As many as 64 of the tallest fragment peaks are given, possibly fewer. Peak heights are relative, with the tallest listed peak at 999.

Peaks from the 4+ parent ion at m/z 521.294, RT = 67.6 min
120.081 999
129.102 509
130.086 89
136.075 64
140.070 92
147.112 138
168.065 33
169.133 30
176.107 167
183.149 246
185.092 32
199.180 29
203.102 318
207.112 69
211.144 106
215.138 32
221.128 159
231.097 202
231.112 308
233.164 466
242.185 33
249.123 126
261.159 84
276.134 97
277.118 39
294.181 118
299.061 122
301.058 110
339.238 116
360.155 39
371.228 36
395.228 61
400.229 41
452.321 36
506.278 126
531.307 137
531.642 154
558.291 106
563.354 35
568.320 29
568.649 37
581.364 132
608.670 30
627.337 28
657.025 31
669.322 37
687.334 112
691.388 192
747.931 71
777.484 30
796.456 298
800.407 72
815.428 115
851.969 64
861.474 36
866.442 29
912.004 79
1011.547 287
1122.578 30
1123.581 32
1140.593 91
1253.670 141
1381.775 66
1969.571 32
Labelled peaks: 147.112 -> y1, 294.181 -> y2, 395.228 -> y3, 558.291 -> y4, 687.334 -> y5, 815.428 -> y6, 1011.547 -> y8, 506.278 -> y8²⁺, 1140.593 -> y9, 1253.670 -> y10, 627.337 -> y10²⁺, 1381.775 -> y11, 691.388 -> y11²⁺, 747.931 -> y12²⁺, 796.456 -> y13²⁺, 531.307 -> y13³⁺, 657.025 -> y16³⁺, 261.159 -> b2, 129.102 -> y1-H2O, 130.086 -> y1-NH3, 669.322 -> y5-H2O, 1122.578 -> y9-H2O, 851.969 -> y14-H2O²⁺, 233.164 -> a2, 183.149 -> int. PI-CO, 203.102 -> int. TE-CO, 211.144 -> int. PI, 221.128 -> int. FT-CO, 231.097 -> int. TE, 231.112 -> int. FT-H2O, 242.185 -> int. IK, 249.123 -> int. FT, 339.238 -> int. PIK, 371.228 -> int. KLE, 452.321 -> int. PIKL, 581.364 -> int. PIKLE, 120.081 -> immonium F, 136.075 -> immonium Y, 531.642 -> y13³⁺ iso1, 1123.581 -> y9-H2O iso1
First choice: LFTEPIKLEPVKEYTFK 99%
Chemical formula: C101H156N20O27 | Bond coverage: 14 of 16 | Source protein: Nucleoporin POM152 (POM152, P39685) | Protein positions: 698-714 | Organism: Saccharomyces cerevisiae | Observed mass: 2081.147 Da | Order not fixed by the main ion series: T3-E4, P10-V11

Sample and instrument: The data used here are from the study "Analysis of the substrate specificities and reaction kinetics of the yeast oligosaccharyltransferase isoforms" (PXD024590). The sample was taken from Saccharomyces cerevisiae. The study compares the two isoforms of the yeast oligosaccharyltransferase complex, containing either Ost3p or Ost6p, purified from engineered strains that express only one isoform. Mass spectrometry of the purified complexes measured glycosylation site occupancy (after EndoH treatment) and site-specific glycan profiles on the complex glycoproteins Stt3p, Wbp1p and Ost1p. Kinetic assays with synthetic peptides and lipid-linked oligosaccharides were done separately by UPLC. The proteins had been digested by trypsin. Instrument used: Q Exactive. Fragmentation used: HCD.